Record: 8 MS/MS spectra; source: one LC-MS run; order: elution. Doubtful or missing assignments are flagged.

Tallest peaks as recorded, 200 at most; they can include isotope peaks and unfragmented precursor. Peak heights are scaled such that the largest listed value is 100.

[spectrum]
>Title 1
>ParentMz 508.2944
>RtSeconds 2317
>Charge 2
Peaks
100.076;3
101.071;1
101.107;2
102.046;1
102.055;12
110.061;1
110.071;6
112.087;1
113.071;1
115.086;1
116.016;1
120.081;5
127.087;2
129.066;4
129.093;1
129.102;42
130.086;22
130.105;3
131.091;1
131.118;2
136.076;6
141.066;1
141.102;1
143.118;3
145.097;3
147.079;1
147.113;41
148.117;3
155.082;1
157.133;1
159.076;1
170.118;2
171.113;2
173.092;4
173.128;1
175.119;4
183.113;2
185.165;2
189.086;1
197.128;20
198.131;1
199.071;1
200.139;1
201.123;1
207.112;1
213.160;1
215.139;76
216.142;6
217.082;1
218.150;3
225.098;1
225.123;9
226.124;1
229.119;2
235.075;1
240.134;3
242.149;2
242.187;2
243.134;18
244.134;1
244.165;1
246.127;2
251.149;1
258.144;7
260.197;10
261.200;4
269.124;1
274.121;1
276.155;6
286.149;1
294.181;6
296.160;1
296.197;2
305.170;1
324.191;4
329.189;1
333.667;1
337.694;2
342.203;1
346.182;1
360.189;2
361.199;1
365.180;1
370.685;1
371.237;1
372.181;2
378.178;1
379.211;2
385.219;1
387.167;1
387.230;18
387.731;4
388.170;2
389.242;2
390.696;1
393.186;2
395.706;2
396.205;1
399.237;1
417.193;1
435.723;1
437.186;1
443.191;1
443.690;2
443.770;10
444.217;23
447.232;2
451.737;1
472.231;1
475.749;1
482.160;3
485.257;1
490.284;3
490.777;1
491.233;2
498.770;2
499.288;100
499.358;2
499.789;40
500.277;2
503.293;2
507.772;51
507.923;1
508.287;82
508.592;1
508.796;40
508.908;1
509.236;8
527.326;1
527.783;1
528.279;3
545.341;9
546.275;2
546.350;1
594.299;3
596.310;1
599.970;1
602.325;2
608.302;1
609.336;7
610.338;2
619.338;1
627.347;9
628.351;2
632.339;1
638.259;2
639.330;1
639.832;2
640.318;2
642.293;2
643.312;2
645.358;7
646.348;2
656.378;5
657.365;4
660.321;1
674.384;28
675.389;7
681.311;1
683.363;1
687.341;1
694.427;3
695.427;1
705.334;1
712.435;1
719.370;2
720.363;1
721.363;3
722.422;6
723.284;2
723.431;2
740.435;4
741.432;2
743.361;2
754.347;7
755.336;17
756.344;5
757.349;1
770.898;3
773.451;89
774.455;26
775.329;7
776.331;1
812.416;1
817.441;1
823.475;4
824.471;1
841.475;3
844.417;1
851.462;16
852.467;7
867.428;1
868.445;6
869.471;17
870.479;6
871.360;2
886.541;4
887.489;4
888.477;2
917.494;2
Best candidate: EIVERIEK, 98%
Molecular formula: C44H78N12O15; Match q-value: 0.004; Stretches of unproven order: none
Matched peaks:
147.113 y1
276.155 y2
389.242 y3
545.341 y4
674.384 y5
337.694 y5^2
773.451 y6
387.230 y6^2
886.541 y7
443.770 y7^2
243.134 b2
342.203 b3
627.347 b5
740.435 b6
869.471 b7
129.102 y1-H2O
130.086 y1-NH3
258.144 y2-H2O
527.326 y4-H2O
656.378 y5-H2O
225.123 b2-H2O
324.191 b3-H2O
609.336 b5-H2O
305.170 b5-H2O^2
722.422 b6-H2O
851.462 b7-H2O
102.055 a1
215.139 a2
712.435 a6
841.475 a7
499.288 precursor-H2O^2
185.165 int(IV-CO)
201.123 int(VE-CO)
213.160 int(IV)
229.119 int(VE)
286.149 int(ER)
385.219 int(VER)
399.237 int(ERI)
528.279 int(ERIE)
101.107 imm(K)
112.087 imm(R-NH3)
130.105 y1-H2O 13C
131.091 y1-NH3 13C
148.117 y1 13C
216.142 a2 13C
226.124 b2-H2O 13C
387.731 y6^2 13C
499.789 precursor-H2O^2 13C
610.338 b5-H2O 13C
628.351 b5 13C
675.389 y5 13C
723.431 b6-H2O 13C
741.432 b6 13C
774.455 y6 13C
852.467 b7-H2O 13C
870.479 b7 13C

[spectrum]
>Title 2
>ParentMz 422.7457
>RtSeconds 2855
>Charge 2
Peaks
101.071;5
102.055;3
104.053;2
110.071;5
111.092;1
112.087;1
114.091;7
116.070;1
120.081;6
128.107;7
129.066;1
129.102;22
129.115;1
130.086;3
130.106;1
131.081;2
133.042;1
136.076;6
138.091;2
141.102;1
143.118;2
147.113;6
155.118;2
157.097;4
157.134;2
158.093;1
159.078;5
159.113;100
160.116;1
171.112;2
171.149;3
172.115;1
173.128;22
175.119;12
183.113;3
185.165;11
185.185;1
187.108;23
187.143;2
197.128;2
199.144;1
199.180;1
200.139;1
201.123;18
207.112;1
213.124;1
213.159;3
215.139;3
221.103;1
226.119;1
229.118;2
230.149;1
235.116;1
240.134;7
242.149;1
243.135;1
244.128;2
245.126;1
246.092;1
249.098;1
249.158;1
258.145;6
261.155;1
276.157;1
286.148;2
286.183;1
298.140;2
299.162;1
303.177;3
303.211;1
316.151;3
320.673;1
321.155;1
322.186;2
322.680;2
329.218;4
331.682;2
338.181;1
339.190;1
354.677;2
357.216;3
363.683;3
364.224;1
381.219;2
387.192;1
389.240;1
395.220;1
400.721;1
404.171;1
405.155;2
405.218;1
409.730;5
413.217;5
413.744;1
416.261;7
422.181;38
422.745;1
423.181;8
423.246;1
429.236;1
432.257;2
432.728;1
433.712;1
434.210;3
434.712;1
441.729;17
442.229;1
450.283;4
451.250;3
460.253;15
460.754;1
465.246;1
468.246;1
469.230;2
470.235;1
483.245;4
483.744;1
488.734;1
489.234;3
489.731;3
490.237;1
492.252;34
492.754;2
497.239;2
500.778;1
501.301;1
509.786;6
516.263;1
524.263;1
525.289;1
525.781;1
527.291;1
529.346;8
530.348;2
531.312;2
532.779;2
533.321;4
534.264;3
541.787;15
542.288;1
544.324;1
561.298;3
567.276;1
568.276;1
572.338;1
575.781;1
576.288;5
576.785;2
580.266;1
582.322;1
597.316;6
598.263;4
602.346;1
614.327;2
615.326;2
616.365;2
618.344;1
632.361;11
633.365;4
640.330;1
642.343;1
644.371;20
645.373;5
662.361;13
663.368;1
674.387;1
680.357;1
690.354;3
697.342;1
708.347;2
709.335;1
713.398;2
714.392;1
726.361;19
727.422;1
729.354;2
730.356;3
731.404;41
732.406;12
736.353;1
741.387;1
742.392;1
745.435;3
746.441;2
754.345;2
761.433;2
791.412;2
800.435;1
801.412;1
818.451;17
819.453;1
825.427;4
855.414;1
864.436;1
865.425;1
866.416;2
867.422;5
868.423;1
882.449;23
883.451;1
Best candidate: ISDLIQR, 90%
Molecular formula: C36H65N11O12; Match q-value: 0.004; Stretches of unproven order: none
Matched peaks:
175.119 y1
303.177 y2
416.261 y3
529.346 y4
644.371 y5
731.404 y6
201.123 b2
316.151 b3
429.236 b4
158.093 y1-NH3
286.148 y2-NH3
713.398 y6-H2O
183.113 b2-H2O
298.140 b3-H2O
173.128 a2
413.744 precursor-H2O^2
422.745 precursor^2
101.071 imm(Q)
112.087 imm(R-NH3)
129.115 imm(R)
423.246 precursor^2 13C
530.348 y4 13C
645.373 y5 13C
732.406 y6 13C
Probable co-eluting peptide: SVVTGVEM(+15.99)FRK, charge 3, m/z 423.56; its peaks: y1 147.113, b2 187.108, y2 303.211, y3 450.283, y4 597.316, y5 726.361, y6 825.427, y7 882.449

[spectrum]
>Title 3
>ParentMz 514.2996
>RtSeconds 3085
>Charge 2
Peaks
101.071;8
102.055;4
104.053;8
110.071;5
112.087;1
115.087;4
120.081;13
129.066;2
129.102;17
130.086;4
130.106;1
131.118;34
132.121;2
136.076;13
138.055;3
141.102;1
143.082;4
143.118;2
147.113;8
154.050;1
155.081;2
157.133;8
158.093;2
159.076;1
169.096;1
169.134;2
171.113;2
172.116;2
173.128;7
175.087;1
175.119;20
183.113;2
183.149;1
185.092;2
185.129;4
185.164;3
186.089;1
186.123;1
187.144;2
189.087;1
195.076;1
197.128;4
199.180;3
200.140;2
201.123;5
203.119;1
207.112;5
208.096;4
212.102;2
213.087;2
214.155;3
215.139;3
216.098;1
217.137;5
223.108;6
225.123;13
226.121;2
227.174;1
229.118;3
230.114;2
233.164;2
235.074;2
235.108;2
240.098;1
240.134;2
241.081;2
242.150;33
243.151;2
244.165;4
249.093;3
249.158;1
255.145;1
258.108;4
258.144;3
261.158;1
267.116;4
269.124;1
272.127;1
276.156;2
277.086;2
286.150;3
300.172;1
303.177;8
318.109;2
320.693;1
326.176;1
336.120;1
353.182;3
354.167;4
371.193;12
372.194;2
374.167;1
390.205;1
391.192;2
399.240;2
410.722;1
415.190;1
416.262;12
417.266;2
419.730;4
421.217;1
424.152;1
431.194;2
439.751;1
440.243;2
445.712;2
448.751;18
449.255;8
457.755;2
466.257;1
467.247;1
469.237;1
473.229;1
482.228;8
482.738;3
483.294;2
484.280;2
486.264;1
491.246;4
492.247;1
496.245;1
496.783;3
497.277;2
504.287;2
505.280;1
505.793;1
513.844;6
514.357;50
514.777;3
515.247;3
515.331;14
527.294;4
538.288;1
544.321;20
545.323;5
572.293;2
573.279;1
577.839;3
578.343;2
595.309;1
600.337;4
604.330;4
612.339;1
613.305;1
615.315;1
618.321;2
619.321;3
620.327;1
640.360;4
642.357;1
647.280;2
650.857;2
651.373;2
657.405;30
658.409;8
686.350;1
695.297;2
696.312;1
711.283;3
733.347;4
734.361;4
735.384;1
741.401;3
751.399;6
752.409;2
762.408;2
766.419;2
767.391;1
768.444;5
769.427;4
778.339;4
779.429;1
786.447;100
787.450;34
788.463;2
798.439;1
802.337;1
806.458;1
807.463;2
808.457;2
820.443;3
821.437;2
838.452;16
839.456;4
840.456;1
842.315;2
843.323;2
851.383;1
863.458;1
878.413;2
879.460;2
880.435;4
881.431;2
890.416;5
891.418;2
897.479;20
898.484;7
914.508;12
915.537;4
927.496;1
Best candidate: LQELQLQR, 99%
Molecular formula: C44H78N14O14; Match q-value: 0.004; Stretches of unproven order: none
Matched peaks:
175.119 y1
303.177 y2
416.262 y3
544.321 y4
657.405 y5
786.447 y6
914.508 y7
457.755 y7^2
242.150 b2
371.193 b3
484.280 b4
612.339 b5
158.093 y1-NH3
286.150 y2-NH3
399.240 y3-NH3
527.294 y4-NH3
320.693 y5-NH3^2
768.444 y6-H2O
769.427 y6-NH3
897.479 y7-NH3
448.751 y7-H2O^2
225.123 b2-NH3
353.182 b3-H2O
354.167 b3-NH3
467.247 b4-NH3
595.309 b5-NH3
214.155 a2
230.114 int(QE-CO)
240.098 int(QE-H2O)
258.108 int(QE)
483.294 int(LQLQ)
101.071 imm(Q)
102.055 imm(E)
112.087 imm(R-NH3)
243.151 b2 13C
372.194 b3 13C
417.266 y3 13C
449.255 y7-H2O^2 13C
545.323 y4 13C
658.409 y5 13C
787.450 y6 13C
898.484 y7-NH3 13C

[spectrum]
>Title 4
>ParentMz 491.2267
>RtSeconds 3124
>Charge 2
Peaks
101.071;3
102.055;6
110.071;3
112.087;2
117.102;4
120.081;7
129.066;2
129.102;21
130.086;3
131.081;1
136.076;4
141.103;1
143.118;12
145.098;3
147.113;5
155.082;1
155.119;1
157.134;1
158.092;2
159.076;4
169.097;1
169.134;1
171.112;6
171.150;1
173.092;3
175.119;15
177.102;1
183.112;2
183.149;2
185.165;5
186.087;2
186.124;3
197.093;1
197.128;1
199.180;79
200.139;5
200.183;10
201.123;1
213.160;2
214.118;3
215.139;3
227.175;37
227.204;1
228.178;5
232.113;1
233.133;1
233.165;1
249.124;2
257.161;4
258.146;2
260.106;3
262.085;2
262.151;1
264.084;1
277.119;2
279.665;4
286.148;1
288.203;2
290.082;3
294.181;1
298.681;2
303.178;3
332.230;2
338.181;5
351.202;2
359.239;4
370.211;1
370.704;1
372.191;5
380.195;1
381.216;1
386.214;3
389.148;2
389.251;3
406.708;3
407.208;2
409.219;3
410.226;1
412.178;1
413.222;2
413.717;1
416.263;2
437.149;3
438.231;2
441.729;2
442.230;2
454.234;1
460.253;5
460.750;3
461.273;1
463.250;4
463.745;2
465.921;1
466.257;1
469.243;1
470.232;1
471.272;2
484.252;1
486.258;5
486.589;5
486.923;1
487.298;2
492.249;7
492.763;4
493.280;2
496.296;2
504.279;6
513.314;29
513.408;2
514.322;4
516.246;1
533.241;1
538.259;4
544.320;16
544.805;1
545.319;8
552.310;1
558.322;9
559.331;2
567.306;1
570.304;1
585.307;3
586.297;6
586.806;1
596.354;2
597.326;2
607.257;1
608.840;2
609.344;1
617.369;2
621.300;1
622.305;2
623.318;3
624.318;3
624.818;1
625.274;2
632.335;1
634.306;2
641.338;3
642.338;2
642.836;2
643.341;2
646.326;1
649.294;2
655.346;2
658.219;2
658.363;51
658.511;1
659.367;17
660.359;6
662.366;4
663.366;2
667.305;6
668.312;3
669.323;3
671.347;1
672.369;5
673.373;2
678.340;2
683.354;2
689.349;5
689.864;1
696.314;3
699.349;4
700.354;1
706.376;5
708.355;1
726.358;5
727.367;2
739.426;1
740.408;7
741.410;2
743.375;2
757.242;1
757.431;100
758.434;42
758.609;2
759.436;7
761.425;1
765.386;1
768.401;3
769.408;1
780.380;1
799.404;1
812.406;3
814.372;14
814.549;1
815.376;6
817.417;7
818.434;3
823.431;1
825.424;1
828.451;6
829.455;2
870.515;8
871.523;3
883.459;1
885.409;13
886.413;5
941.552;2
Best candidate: none found

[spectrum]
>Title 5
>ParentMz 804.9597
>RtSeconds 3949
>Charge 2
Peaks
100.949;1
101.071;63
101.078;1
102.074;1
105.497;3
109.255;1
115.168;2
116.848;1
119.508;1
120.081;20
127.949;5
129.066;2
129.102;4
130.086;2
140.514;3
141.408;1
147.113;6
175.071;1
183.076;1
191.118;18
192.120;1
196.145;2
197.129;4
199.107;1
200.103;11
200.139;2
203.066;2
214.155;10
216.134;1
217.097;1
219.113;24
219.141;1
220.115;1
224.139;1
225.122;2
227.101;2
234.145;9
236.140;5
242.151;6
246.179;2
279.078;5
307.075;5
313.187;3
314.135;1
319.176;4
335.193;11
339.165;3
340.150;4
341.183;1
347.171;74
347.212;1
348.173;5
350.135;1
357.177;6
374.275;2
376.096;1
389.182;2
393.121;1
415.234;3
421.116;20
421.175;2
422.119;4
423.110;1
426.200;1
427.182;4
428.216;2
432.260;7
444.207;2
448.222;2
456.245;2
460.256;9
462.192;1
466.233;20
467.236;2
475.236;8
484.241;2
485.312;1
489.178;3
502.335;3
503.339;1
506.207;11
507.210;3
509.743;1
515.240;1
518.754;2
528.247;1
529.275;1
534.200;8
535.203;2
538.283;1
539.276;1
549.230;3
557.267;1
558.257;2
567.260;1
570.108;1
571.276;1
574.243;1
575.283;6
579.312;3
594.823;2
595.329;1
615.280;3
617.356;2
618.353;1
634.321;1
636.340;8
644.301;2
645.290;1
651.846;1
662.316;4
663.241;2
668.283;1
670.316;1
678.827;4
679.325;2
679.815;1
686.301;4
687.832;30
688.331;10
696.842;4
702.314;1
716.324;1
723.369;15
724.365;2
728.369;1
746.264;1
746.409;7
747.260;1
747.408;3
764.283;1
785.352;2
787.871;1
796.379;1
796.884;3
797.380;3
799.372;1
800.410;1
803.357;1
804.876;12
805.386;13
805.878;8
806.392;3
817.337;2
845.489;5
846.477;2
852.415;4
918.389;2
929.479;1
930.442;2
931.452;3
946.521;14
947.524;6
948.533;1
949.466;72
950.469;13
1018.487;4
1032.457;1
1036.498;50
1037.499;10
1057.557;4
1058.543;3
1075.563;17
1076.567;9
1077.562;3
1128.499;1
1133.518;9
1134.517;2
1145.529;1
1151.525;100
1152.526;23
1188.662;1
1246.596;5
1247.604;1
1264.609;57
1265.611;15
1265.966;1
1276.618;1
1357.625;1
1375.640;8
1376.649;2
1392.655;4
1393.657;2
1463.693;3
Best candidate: none found
A peptide near this m/z would explain some peaks: FAQIDSPESGIMTSK, charge 2, m/z 805.89; its peaks: y1 147.113, b2 219.113, y2 234.145, y3 335.193, b3 347.171, b4 460.256, y4 466.233, b5 575.283, y6 636.340, b6 662.316, y7 723.369, y8 852.415, y9 949.466, b10 1032.457, y10 1036.498, y11 1151.525, y12 1264.609

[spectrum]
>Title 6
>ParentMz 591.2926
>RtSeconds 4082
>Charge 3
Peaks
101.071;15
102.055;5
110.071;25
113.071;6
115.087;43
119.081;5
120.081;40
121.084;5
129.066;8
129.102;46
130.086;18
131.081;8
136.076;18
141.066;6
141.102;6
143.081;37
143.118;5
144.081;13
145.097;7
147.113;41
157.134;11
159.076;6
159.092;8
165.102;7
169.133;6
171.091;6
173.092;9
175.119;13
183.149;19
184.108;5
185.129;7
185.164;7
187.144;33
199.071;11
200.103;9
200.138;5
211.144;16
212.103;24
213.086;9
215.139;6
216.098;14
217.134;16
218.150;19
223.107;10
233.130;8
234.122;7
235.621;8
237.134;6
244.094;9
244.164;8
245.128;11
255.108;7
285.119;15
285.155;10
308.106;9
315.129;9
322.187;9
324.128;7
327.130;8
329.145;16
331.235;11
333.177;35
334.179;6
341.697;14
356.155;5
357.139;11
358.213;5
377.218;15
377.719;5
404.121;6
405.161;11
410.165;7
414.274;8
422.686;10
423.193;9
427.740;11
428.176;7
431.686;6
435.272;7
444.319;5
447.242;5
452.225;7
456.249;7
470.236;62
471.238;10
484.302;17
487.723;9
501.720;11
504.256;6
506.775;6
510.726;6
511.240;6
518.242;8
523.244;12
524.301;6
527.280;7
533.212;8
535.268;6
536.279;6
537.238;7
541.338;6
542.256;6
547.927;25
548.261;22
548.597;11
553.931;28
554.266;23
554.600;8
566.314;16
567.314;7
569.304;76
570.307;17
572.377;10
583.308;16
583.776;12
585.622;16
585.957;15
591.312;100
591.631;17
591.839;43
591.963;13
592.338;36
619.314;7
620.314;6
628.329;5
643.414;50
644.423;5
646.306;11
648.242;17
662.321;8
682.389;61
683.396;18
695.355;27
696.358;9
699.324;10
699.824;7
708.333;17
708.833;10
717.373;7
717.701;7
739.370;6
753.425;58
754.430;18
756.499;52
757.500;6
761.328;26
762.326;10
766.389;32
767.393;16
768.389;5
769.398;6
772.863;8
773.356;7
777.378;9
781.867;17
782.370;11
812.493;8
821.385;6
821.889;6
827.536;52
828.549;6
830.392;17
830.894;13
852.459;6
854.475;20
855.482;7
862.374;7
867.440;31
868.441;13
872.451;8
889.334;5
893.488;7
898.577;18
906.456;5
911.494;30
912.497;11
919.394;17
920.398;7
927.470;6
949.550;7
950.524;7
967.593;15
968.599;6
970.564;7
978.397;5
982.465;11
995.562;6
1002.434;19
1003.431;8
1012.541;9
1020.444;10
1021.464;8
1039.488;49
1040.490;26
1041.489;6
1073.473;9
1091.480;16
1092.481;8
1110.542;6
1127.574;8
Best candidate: unidentified

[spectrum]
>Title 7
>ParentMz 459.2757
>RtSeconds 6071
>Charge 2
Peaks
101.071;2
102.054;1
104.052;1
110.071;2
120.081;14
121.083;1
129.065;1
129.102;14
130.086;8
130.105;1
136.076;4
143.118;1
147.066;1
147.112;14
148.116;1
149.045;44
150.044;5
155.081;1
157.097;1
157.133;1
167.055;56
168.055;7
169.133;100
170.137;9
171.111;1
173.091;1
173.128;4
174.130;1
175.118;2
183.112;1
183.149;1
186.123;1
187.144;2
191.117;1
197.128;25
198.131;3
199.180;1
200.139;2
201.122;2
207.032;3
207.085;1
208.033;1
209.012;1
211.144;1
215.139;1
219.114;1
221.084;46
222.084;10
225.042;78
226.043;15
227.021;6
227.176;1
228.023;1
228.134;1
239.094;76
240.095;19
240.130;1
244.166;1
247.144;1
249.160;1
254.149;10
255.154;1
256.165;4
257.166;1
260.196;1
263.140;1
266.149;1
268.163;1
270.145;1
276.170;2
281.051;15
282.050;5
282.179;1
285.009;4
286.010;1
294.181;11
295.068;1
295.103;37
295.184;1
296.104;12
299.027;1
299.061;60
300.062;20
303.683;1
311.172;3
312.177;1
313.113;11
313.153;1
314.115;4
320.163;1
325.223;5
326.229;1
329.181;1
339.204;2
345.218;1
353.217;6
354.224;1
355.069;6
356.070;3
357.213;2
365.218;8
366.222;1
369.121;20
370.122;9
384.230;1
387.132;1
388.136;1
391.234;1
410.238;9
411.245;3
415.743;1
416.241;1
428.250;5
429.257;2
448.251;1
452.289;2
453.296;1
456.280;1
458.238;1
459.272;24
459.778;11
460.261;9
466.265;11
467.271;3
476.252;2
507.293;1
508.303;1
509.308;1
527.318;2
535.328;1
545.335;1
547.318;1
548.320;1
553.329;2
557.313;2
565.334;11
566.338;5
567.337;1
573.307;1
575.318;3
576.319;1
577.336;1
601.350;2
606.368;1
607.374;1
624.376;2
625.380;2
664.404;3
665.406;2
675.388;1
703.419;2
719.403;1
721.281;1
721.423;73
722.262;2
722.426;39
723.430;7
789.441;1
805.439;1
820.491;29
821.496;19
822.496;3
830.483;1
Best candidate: (-17.03)-QKLSLAFK, 55%
Matched peaks:
147.112 y1
294.181 y2
365.218 y3
565.334 y5
240.130 b2
353.217 b3
553.329 b5
624.376 b6
129.102 y1-H2O
130.086 y1-NH3
276.170 y2-H2O
547.318 y5-H2O
535.328 b5-H2O
268.163 b5-H2O^2
606.368 b6-H2O
303.683 b6-H2O^2
325.223 a3
459.272 precursor^2
101.071 imm(Q)
120.081 imm(F)
121.083 imm(F) 13C
130.105 y1-H2O 13C
148.116 y1 13C
295.184 y2 13C
326.229 a3 13C
354.224 b3 13C
366.222 y3 13C
459.778 precursor^2 13C
566.338 y5 13C
567.337 y5 13C2
607.374 b6-H2O 13C
625.380 b6 13C

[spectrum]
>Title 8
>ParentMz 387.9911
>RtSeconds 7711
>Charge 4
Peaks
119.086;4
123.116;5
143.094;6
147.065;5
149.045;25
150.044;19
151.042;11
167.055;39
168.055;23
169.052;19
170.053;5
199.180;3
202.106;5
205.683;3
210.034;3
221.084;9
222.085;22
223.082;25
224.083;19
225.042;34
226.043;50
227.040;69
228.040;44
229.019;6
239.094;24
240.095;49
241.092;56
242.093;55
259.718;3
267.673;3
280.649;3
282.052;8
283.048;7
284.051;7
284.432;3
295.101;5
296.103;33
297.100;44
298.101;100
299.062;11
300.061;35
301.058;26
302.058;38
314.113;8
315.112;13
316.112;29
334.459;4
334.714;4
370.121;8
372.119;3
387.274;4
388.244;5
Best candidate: unassigned

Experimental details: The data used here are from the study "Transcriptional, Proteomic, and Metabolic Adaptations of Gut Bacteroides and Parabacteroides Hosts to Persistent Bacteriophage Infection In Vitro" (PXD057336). Enzymatic digestion was performed using trypsin. Measured on Orbitrap Exploris 480 (HCD).